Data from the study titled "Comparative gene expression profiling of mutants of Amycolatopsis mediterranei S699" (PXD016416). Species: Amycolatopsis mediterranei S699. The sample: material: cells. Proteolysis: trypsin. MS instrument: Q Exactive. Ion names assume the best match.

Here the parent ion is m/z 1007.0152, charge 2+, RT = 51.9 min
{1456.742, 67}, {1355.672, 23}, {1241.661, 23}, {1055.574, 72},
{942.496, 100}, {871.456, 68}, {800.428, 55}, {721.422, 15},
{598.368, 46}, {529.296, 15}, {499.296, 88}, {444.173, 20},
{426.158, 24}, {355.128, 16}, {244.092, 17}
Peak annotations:
y4 499.296
y5 +V 598.368
y7 +SD 800.428
y8 +A 871.456
y9 +A 942.496
y10 +L 1055.574
y11 +W 1241.661
y13 +TN 1456.742
b5 444.173
b4-H2O 355.128
b5-H2O 426.158
int(ADG) 244.092
Proposed peptide: EADGAITNWLAASDVPQVR, 90%
Modifications: none | Elemental formula: C87H137N25O30 | Calculated monoisotopic mass: 2011.9963 Da | Error: +9.7 ppm | Cleavages seen: 9 of 18 | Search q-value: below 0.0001 | Taxon: Amycolatopsis mediterranei